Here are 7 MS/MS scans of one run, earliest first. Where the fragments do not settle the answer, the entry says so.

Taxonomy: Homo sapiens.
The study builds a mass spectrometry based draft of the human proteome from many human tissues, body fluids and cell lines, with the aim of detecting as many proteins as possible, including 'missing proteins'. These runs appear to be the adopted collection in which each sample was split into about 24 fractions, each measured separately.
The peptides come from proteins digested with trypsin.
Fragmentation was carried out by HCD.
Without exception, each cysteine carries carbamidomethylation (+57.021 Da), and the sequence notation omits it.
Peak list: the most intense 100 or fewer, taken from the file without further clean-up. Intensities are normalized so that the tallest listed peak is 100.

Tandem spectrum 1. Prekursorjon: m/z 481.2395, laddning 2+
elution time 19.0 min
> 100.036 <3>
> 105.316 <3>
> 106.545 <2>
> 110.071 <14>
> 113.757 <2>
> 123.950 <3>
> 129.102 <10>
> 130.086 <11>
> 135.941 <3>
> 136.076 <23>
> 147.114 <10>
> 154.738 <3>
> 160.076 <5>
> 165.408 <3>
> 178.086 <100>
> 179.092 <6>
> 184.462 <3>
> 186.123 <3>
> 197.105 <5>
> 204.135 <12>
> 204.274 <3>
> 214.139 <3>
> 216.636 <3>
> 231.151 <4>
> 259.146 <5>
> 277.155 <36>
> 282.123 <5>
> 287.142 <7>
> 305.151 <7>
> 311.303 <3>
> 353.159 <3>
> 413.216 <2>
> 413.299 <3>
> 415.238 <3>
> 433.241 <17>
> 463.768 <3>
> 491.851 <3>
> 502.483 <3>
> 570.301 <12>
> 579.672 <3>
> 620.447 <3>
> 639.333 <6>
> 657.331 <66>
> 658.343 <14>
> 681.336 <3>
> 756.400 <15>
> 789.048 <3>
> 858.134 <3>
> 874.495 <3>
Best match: [Acetyl]-YVSHGATGK (firm, 99%)
Ion assignments: imm H 110.071, y1-H2O 129.102, y1-NH3 130.086, imm Y 136.076, y1 147.114, a1 178.086, a1 13C 179.092, y2-H2O 186.123, y2 204.135, a2 277.155, internal SHG 282.123, b2-H2O 287.142, b2 305.151, internal SHGA 353.159, y5 433.241, y6 570.301, y7 657.331, y8 756.400

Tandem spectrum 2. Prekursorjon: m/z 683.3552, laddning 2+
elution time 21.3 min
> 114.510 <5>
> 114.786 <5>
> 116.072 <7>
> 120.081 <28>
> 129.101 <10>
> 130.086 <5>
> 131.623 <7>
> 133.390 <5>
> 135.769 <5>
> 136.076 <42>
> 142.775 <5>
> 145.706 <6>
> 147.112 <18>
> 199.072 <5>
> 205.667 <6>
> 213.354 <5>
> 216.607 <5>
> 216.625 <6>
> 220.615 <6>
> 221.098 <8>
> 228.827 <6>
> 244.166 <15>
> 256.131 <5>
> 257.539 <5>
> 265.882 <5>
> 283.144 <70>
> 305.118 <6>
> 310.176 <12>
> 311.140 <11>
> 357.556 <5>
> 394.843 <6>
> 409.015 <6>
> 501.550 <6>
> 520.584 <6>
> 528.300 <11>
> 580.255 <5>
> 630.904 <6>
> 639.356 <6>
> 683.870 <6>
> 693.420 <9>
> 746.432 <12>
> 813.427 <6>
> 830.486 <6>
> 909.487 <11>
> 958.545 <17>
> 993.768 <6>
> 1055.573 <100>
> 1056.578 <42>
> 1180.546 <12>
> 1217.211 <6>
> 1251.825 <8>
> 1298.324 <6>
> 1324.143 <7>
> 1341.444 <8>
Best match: YFPGAHRQVYK (good, 90%)
Ion assignments: imm F 120.081, y1-H2O 129.101, y1-NH3 130.086, imm Y 136.076, y1 147.112, a2 283.144, y2 310.176, b2 311.140, y6-NH3 813.427, y9 1055.573, y9 13C 1056.578

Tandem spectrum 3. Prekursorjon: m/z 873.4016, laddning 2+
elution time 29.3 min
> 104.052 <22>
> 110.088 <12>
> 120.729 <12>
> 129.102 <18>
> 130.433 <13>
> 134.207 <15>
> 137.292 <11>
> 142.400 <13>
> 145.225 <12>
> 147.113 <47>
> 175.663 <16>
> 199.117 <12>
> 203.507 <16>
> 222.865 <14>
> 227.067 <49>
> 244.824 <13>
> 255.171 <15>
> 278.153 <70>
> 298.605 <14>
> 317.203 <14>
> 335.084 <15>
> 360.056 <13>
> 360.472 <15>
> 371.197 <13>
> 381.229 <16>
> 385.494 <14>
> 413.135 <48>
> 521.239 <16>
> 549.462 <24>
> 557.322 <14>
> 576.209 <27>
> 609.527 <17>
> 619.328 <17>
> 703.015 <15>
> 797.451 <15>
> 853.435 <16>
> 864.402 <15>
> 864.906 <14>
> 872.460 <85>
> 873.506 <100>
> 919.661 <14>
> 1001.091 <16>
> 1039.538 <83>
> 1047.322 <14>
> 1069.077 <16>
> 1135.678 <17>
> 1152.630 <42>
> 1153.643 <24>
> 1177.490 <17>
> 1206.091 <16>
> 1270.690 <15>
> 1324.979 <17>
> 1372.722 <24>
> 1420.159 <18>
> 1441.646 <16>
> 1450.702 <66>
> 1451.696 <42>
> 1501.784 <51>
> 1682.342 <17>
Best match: [Acetyl]-DSEGYIYARGAQDMK (tentative, 60%); else KPGLM[Oxidation]TSSDEDFFQK (speculative, 10%)
Another sequence also explains some of the peaks.
Ion assignments (best match): imm M 104.052, y1-H2O 129.102, y1 147.113, b2-H2O 227.067, y2 278.153, b4-H2O 413.135, y4 521.239, precursor-H2O++ 864.402, precursor-H2O++ 13C 864.906

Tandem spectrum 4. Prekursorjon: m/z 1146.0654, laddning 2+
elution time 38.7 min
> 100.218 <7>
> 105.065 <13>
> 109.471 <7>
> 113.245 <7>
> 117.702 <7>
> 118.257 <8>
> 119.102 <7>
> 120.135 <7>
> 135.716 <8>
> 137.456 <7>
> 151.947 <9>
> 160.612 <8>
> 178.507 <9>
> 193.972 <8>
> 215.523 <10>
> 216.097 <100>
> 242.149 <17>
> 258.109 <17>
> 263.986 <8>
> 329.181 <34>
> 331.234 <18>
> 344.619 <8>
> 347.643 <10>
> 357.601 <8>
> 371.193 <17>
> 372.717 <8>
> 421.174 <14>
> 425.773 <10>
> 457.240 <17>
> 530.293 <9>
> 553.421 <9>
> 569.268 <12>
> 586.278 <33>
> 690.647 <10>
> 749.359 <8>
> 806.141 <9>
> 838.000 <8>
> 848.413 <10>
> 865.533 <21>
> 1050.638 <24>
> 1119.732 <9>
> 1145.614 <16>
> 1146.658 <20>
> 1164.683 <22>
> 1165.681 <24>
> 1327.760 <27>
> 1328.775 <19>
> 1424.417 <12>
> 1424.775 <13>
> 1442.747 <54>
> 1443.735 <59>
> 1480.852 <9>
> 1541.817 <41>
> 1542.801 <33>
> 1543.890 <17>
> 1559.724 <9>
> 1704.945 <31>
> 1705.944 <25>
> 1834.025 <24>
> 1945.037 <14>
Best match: SQIQEYVDYN[Deamidated]GGAGVQHIALK (fair, 80%); else SQIQEYVDYNGGAGVQHIALK picked at isotope +1 (speculative, 5%)
Ion assignments (best match): b2 216.097, b3 329.181, y3 331.234, internal IQE 371.193, internal QEY 421.174, b4 457.240, b5 586.278, b6 749.359, b7 848.413, y8 865.533, y14 1443.735, y15 1542.801

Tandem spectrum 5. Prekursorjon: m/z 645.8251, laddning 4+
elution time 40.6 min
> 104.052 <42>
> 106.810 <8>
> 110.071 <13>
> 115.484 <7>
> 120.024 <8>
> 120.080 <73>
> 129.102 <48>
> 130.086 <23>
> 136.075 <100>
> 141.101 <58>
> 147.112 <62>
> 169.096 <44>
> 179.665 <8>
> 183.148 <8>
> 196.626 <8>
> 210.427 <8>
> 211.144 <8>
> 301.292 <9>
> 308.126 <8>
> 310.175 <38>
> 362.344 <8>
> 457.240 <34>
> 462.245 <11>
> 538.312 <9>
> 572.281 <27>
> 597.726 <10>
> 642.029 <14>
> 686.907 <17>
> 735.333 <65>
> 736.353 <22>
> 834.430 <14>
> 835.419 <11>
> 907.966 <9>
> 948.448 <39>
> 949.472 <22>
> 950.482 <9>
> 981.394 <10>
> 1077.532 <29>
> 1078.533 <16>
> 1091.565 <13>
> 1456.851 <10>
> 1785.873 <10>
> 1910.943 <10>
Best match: APLALERGLRGTHMENVYDFYK (good, 90%)
Ion assignments: imm M 104.052, imm H 110.071, imm F 120.080, y1-H2O 129.102, y1-NH3 130.086, imm Y 136.075, a2 141.101, y1 147.112, b2 169.096, internal PL-CO 183.148, internal PL 211.144, y2 310.175, y3 457.240, y4 572.281, b13++ 686.907, y5 735.333, y7 948.448

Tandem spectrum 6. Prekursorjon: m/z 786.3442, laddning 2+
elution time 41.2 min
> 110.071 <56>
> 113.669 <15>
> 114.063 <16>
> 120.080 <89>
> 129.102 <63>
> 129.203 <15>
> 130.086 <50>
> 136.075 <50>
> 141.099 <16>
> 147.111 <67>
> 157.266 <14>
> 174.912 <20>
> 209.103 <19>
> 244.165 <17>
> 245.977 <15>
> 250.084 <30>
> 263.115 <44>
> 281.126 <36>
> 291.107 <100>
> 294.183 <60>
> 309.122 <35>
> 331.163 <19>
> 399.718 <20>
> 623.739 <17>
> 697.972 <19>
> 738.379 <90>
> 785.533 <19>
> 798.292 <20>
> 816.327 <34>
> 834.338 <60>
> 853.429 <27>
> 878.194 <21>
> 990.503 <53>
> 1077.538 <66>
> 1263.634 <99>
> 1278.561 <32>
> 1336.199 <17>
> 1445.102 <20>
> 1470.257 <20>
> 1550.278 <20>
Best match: [Acetyl]-EHWSHDPFEAFK (good, 90%)
Ion assignments: imm H 110.071, imm F 120.080, y1-H2O 129.102, y1-NH3 130.086, y1 147.111, a2 281.126, b2-H2O 291.107, y2 294.183, b2 309.122, y6 738.379

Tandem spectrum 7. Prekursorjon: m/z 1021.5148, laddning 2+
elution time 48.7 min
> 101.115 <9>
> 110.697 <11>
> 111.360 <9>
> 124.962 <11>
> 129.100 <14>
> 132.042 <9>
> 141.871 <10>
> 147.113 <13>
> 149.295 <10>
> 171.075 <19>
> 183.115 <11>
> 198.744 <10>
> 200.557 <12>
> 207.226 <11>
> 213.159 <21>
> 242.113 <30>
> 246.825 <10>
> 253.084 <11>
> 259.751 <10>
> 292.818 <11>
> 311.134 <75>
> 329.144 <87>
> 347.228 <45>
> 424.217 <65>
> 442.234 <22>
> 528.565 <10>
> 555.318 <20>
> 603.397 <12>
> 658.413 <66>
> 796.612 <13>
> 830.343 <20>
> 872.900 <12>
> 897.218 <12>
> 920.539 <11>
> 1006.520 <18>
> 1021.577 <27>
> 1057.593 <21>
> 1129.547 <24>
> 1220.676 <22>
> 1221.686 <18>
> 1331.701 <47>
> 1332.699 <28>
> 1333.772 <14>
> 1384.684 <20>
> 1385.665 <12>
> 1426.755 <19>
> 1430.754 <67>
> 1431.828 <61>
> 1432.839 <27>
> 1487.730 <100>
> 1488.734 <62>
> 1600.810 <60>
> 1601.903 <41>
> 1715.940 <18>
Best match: [Acetyl]-AGASIIGVNCHFDPTISLK (good, 90%)
Ion assignments: y1-H2O 129.100, y1 147.113, b2 171.075, b3 242.113, b4-H2O 311.134, b4 329.144, y3 347.228, b5-H2O 424.217, b5 442.234, b6 555.318, y6 658.413, y13 1487.730, y13 13C 1488.734, y14 1600.810